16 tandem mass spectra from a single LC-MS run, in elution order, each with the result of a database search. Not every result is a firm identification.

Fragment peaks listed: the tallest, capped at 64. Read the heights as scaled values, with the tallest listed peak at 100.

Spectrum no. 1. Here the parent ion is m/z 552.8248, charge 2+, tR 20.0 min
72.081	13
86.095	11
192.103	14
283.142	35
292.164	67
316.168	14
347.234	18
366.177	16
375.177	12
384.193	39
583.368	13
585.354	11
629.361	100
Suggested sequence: AIYKPGQTVK
Confidence: 30%
Ion assignments: [(72.08, "Imm-V"), (86.10, "Imm-L/I"), (283.14, "int(PGQ)"), (347.23, "y_3"), (629.36, "y_6")]

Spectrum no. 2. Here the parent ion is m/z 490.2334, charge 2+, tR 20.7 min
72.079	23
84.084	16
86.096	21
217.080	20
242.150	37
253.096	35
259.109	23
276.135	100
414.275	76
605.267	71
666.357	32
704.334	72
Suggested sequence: FQVDSNNR
Confidence: 80%
Ion assignments: [(72.08, "Imm-V"), (259.11, "b_2-NH3"), (276.14, "b_2"), (605.27, "y_5"), (704.33, "y_6")]

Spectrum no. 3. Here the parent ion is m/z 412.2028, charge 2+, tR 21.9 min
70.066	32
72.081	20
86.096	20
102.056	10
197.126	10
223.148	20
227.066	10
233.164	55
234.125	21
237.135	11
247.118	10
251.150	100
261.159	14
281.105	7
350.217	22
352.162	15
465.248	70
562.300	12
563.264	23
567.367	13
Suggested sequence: LHVDPEN
Confidence: 90%
Molecular formula: C35H54N10O13 | Bonds covered: 4 of 6
Ion assignments: [(70.07, "Imm-P"), (72.08, "Imm-V"), (86.10, "Imm-L/I"), (102.06, "Imm-E"), (237.14, "int(HV)"), (251.15, "b_2"), (350.22, "b_3"), (352.16, "int(HVD)"), (465.25, "b_4"), (562.30, "b_5")]

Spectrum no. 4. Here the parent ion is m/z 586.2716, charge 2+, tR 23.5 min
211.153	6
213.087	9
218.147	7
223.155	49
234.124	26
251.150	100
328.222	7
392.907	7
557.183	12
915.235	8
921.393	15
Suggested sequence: LHPDDNDFAK
Confidence: 60%
Ion assignments: [(213.09, "int(PD)"), (218.15, "y_2"), (223.16, "a_2"), (251.15, "b_2"), (557.18, "int(PDDND)"), (921.39, "y_8")]

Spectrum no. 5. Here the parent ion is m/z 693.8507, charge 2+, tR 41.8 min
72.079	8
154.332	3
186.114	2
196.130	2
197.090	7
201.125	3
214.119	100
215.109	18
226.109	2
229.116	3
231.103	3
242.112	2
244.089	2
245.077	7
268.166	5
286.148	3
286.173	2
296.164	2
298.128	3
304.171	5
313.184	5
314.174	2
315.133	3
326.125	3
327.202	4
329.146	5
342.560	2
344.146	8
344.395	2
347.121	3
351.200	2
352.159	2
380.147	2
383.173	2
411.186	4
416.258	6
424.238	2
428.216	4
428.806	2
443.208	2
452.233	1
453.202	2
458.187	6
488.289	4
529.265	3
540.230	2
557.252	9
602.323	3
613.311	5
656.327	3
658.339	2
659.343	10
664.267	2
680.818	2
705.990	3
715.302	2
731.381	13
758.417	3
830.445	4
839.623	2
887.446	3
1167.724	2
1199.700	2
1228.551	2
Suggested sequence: no confident match

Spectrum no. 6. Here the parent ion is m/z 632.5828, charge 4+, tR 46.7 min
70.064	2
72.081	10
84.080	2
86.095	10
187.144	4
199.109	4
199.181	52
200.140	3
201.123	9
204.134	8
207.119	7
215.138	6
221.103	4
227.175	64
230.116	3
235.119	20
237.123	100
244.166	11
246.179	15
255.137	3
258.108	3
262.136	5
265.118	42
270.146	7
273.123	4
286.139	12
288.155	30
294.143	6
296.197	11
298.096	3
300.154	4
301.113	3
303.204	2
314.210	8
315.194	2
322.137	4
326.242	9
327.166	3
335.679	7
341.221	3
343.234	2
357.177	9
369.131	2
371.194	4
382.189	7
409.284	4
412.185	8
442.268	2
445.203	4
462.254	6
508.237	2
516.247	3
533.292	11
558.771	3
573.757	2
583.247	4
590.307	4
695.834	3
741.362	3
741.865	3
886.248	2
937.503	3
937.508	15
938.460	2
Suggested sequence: LLVTLAC(cam)HHPAEFTPAVHASLDK
Confidence: 90%
Molecular formula: C114H179N31O32S | Bonds covered: 7 of 22
Ion assignments: [(70.06, "Imm-P"), (72.08, "Imm-V"), (84.08, "Imm-K-NH3"), (86.10, "Imm-L/I"), (199.18, "a_2"), (227.18, "b_2"), (262.14, "y_2"), (270.15, "int(TPA)"), (326.24, "b_3"), (327.17, "y_6-NH3^2+"), (335.68, "y_6^2+"), (369.13, "int(AC(cam)H)"), (409.28, "b_4-H2O"), (445.20, "int(PAEF)"), (462.25, "y_4"), (533.29, "y_5"), (937.51, "y_9")]

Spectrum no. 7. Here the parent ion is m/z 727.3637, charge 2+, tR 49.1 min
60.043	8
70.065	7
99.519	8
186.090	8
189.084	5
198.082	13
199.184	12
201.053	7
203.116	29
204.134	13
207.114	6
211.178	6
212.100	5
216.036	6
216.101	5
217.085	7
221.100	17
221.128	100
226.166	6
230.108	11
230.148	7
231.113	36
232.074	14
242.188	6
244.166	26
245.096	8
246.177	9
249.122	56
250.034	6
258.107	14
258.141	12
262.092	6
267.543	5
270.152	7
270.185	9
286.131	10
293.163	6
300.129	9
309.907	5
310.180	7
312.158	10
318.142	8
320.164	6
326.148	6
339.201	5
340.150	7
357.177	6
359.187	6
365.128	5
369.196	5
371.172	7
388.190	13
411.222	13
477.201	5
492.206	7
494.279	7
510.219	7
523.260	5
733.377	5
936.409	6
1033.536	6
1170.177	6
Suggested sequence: FTSSSFTVSVTYK
Confidence: 60%
Ion assignments: [(221.13, "a_2"), (231.11, "b_2-H2O"), (249.12, "b_2"), (310.18, "y_2"), (318.14, "b_3-H2O"), (411.22, "y_3"), (492.21, "b_5-H2O"), (510.22, "b_5")]

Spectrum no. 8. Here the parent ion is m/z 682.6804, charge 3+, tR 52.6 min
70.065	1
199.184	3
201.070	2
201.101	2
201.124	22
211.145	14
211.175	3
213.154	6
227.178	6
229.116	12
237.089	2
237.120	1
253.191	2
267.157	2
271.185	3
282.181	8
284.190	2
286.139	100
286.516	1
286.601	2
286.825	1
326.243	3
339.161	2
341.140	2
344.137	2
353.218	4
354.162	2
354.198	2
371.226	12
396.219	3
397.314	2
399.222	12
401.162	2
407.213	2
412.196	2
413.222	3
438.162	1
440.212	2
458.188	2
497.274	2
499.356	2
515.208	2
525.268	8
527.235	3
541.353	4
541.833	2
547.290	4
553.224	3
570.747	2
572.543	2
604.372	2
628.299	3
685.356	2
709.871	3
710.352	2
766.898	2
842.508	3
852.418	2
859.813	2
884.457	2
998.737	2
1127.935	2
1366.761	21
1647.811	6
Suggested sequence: GLDLN(deam)GGPEVPGGPEDPLRR
Confidence: 65%
Ion assignments: [(70.07, "Imm-P"), (201.12, "int(LD-CO)"), (211.15, "int(PL)"), (229.12, "int(LD)"), (271.19, "y_4^2+"), (286.14, "b_3"), (371.23, "a_4"), (399.22, "b_4"), (541.35, "y_4"), (547.29, "y_10^2+"), (553.22, "int(PGGPED)"), (628.30, "b_7"), (709.87, "y_13^2+"), (766.90, "y_15^2+"), (1647.81, "y_16")]

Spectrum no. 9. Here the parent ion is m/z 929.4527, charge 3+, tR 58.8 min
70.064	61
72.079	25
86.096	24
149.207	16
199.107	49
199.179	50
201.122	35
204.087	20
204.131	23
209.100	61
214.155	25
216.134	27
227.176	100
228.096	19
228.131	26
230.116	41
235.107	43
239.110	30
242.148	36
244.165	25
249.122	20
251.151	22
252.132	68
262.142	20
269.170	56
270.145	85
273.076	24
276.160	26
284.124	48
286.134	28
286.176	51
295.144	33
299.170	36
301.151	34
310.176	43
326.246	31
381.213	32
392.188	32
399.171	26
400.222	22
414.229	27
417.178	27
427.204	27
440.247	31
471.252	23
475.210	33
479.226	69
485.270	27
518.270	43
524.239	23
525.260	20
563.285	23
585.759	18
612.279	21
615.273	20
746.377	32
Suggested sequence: ALTQAVAHMDDLPTAM(ox)SALSDLHAYK
Confidence: 50%
Other candidates: ALTQAVAHM(ox)DDLPTAMSALSDLHAYK (confidence 20%)
Ion assignments (first sequence): [(70.06, "Imm-P"), (72.08, "Imm-V"), (86.10, "Imm-L/I"), (286.18, "b_3"), (310.18, "y_2"), (381.21, "y_3"), (414.23, "b_4"), (485.27, "b_5"), (518.27, "y_4"), (746.38, "y_6")]

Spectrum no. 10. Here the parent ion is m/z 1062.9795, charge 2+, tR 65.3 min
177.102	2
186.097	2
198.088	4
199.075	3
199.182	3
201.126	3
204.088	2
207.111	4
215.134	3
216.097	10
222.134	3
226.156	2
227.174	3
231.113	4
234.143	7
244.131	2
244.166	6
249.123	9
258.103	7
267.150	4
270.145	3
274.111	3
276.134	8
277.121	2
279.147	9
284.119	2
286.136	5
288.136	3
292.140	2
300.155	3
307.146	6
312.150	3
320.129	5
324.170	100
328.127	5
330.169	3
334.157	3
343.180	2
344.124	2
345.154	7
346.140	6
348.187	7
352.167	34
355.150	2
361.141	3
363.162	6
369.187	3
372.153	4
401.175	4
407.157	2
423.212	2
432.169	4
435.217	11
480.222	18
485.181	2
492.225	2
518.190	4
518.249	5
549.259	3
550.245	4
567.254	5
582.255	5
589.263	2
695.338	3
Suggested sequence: (cam)-FFQSFGDLSSADAIM(ox)SNSK
Confidence: 40%
Ion assignments: [(177.10, "a_1"), (198.09, "int(QS-H2O)"), (216.10, "int(QS)"), (234.14, "y_2"), (276.13, "int(FQ)"), (286.14, "int(GDL)"), (300.16, "int(DAI)"), (324.17, "a_2"), (334.16, "b_2-H2O"), (348.19, "y_3"), (352.17, "b_2"), (407.16, "int(SFGD)"), (435.22, "y_4"), (480.22, "b_3"), (567.25, "b_4"), (582.26, "y_5"), (695.34, "y_6")]

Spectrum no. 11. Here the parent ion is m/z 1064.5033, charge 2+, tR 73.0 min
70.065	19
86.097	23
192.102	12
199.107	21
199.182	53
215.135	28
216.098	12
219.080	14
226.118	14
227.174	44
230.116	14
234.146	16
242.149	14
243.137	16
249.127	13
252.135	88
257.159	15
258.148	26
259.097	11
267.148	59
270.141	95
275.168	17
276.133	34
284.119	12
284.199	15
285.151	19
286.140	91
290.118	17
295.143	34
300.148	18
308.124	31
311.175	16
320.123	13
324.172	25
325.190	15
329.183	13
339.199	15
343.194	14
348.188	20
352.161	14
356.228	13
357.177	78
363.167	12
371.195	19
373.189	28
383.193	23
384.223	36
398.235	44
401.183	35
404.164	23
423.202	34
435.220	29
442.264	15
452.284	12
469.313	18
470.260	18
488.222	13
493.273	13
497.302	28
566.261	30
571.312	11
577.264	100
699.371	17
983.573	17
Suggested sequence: VADALTQAVAHMDDLPTAMSA
Confidence: 60%
Ion assignments: [(70.07, "Imm-P"), (86.10, "Imm-L/I"), (242.15, "int(AVA)"), (258.15, "a_3"), (286.14, "b_3"), (290.12, "y_3-H2O"), (308.12, "y_3"), (329.18, "a_4"), (357.18, "b_4"), (371.20, "int(ADAL)"), (401.18, "int(PTAM)"), (442.26, "a_5"), (470.26, "b_5"), (571.31, "b_6"), (577.26, "y_6"), (699.37, "b_7")]

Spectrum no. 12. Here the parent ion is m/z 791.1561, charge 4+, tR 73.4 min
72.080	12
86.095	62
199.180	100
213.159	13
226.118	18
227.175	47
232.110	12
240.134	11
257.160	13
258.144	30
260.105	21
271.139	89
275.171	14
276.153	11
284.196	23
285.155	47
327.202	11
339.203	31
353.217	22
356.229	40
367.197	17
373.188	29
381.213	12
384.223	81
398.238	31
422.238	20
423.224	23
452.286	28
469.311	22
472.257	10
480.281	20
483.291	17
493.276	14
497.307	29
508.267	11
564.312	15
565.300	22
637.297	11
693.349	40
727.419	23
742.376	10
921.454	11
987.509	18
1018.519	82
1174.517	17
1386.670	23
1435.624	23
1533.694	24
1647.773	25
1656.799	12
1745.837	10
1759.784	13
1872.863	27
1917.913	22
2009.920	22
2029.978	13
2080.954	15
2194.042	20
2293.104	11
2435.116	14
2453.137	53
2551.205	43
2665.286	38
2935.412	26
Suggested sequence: LLGNVLVC(cam)VLAHHFGHDFNPQ(deam)VQ(deam)AAFQK
Confidence: 95%
Molecular formula: C145H217N39O39S | Bonds covered: 16 of 27
Ion assignments: [(72.08, "Imm-V"), (86.10, "Imm-L/I"), (199.18, "a_2"), (213.16, "int(VL)"), (227.18, "b_2"), (232.11, "int(VC(cam)-CO)"), (257.16, "y_2-H2O"), (258.14, "y_2-NH3"), (260.11, "int(VC(cam))"), (271.14, "int(GNV)"), (275.17, "y_2"), (284.20, "b_3"), (285.16, "int(LGN)"), (327.20, "int(NVL)"), (373.19, "int(LVC(cam))"), (381.21, "b_4-NH3"), (384.22, "int(LGNV)"), (398.24, "b_4"), (422.24, "y_3"), (469.31, "a_5"), (472.26, "int(VLVC(cam))"), (480.28, "b_5-NH3"), (493.28, "y_4"), (497.31, "b_5"), (564.31, "y_5"), (693.35, "y_6"), (1018.52, "y_9"), (1872.86, "y_16"), (2009.92, "y_17"), (2080.95, "y_18"), (2194.04, "y_19"), (2293.10, "y_20"), (2435.12, "y_21-H2O"), (2453.14, "y_21"), (2665.29, "y_23"), (2935.41, "y_26")]

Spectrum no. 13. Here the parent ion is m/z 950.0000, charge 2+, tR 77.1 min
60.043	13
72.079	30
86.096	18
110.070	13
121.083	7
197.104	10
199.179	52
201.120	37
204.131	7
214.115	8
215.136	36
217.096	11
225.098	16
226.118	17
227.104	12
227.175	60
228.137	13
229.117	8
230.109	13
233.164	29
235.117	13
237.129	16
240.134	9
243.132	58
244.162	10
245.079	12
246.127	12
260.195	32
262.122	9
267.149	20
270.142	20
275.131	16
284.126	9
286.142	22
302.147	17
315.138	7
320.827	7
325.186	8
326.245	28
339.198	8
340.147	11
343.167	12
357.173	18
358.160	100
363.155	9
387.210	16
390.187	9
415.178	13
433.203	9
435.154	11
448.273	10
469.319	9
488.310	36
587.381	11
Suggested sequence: IEDLGDNLEEALVLDIK
Confidence: 60%
Ion assignments: [(72.08, "Imm-V"), (86.10, "Imm-L/I"), (215.14, "a_2"), (243.13, "b_2"), (260.20, "y_2"), (286.14, "int(DLG)"), (326.25, "int(LVL)"), (340.15, "b_3-H2O"), (357.17, "int(NLE)"), (358.16, "b_3"), (488.31, "y_4"), (587.38, "y_5")]

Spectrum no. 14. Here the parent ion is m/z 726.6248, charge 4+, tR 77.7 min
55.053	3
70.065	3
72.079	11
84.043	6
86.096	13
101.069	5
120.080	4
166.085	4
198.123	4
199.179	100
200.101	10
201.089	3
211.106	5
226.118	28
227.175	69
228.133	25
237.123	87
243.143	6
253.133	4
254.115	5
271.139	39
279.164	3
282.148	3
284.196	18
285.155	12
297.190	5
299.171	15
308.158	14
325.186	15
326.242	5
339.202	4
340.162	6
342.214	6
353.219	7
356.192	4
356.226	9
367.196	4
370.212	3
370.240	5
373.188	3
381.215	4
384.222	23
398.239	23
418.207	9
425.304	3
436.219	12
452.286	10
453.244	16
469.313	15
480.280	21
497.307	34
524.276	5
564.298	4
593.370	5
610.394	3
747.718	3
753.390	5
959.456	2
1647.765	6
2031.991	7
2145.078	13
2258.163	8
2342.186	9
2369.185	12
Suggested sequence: LLGNVLVC(cam)VLAHHFGHDFNPQVQAAF
Confidence: 90%
Molecular formula: C134H199N37O34S | Bonds covered: 11 of 25
Ion assignments: [(70.07, "Imm-P"), (72.08, "Imm-V"), (86.10, "Imm-L/I"), (101.07, "Imm-Q"), (120.08, "Imm-F"), (166.09, "y_1"), (198.12, "int(PQ-CO)"), (199.18, "a_2"), (200.10, "int(QA)"), (226.12, "int(PQ)"), (227.18, "b_2"), (228.13, "int(QV)"), (237.12, "y_2"), (271.14, "int(GNV)"), (284.20, "b_3"), (285.16, "int(LGN)"), (299.17, "int(VQA)"), (308.16, "y_3"), (325.19, "int(PQV)"), (340.16, "int(NPQ)"), (356.19, "int(QVQ)"), (373.19, "int(LVC(cam))"), (381.22, "b_4-NH3"), (384.22, "int(LGNV)"), (398.24, "b_4"), (418.21, "y_4-H2O"), (436.22, "y_4"), (453.24, "int(PQVQ)"), (469.31, "a_5"), (480.28, "b_5-NH3"), (497.31, "b_5"), (593.37, "b_6-NH3"), (610.39, "b_6"), (747.72, "b_20^3+"), (959.46, "y_17-H2O^2+"), (2369.19, "b_21")]

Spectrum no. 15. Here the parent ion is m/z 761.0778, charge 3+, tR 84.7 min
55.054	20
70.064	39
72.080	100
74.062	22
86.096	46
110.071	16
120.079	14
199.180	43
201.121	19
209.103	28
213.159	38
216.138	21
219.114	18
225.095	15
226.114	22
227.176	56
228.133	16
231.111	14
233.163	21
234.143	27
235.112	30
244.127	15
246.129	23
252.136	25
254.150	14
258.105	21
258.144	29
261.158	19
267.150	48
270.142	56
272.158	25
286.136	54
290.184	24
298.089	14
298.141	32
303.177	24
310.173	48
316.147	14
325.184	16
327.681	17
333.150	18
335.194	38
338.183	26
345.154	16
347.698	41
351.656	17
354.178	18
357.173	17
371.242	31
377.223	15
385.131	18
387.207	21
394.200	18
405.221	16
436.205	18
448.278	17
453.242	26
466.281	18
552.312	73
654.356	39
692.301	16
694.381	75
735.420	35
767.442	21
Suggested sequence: unassigned

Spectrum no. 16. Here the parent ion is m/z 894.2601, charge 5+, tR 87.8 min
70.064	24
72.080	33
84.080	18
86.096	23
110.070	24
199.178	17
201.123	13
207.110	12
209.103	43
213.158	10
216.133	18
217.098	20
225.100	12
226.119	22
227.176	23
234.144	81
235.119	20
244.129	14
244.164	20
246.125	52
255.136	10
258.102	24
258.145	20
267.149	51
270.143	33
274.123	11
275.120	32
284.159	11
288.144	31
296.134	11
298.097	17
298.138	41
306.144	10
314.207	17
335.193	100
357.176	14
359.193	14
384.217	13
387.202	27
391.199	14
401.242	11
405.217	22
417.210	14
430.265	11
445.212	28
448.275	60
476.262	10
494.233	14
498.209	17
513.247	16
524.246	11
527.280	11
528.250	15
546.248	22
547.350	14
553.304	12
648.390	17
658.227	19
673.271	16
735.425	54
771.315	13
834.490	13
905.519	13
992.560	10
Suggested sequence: (fo)-FLSHC(cam)LLVTLAC(cam)HHPAEFTPAVHASLDKFFSAVSTVLTSK
Confidence: 40%
Ion assignments: [(70.06, "Imm-P"), (72.08, "Imm-V"), (84.08, "Imm-K-NH3"), (86.10, "Imm-L/I"), (110.07, "Imm-H"), (216.13, "y_2-H2O"), (234.14, "y_2"), (258.15, "int(SAV)"), (270.14, "int(TPA)"), (296.13, "int(HAS)"), (298.14, "int(PAE)"), (306.14, "int(FSA)"), (314.21, "int(LVT)"), (335.19, "y_3"), (359.19, "int(AVST)"), (391.20, "int(DKF)"), (401.24, "int(STVL)"), (417.21, "int(FTPA)"), (430.27, "y_4-H2O"), (448.28, "y_4"), (476.26, "int(PAVHA)"), (498.21, "int(LSHC(cam))"), (513.25, "b_4"), (547.35, "y_5"), (648.39, "y_6"), (673.27, "b_5"), (735.43, "y_7"), (834.49, "y_8"), (905.52, "y_9"), (992.56, "y_10")]

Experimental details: Sample details: extract: tryptic peptide digest. Cleavage enzyme: trypsin. Instrument for these spectra: timsTOF HT.